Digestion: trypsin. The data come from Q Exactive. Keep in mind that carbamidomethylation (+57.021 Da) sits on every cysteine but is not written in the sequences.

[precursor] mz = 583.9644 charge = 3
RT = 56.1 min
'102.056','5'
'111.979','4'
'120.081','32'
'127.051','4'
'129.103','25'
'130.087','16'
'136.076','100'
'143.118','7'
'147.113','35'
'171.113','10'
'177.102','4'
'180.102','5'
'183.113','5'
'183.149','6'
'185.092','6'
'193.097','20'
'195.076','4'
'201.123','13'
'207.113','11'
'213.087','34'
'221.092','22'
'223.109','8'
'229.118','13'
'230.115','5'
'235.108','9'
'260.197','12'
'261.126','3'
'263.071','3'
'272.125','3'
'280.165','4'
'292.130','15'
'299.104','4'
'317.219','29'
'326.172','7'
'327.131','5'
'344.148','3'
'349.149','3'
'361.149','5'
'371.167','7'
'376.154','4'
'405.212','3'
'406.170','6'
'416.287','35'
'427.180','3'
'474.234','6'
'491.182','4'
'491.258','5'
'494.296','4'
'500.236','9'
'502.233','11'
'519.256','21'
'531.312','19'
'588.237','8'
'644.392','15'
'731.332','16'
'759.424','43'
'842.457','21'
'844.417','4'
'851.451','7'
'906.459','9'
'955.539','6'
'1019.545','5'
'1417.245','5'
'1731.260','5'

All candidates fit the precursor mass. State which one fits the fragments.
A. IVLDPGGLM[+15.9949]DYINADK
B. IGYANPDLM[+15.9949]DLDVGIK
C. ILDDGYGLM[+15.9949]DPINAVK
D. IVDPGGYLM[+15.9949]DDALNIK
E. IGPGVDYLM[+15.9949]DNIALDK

Option B. Per candidate, the matched b and y ions number 1 for A, 14 for B, 2 for C, 2 for D and 2 for E.

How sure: 0.99
Peaks accounted for: 129.10 -> y1-H2O | 130.09 -> y1-NH3 | 136.08 -> immonium Y | 143.12 -> a2 | 147.11 -> y1 | 171.11 -> b2 | 185.09 -> int(PD-CO) | 193.10 -> int(GY-CO) | 201.12 -> int(DL-CO) | 207.11 -> int(YA-CO) | 213.09 -> int(PD) | 221.09 -> int(GY) | 229.12 -> int(DL) | 235.11 -> int(YA) | 260.20 -> y2 | 261.13 -> int(LM[+15.9949]) | 263.07 -> int(M[+15.9949]D) | 272.13 -> int(DVG) | 292.13 -> int(GYA) | 317.22 -> y3 | 326.17 -> int(PDL) | 327.13 -> int(NPD) | 344.15 -> int(DLD) | 349.15 -> int(YAN) | 376.15 -> int(DLM[+15.9949]) | 405.21 -> b4 | 406.17 -> int(GYAN) | 416.29 -> y4 | 491.18 -> int(DLM[+15.9949]D) | 491.26 -> a5 | 502.23 -> b5-NH3 | 519.26 -> b5 | 531.31 -> y5 | 588.24 -> int(PDLM[+15.9949]D) | 644.39 -> y6 | 731.33 -> b7 | 759.42 -> y7 | 842.46 -> y8-CH4SO | 844.42 -> b8 | 906.46 -> y8 | 955.54 -> y9-CH4SO | 1019.55 -> y9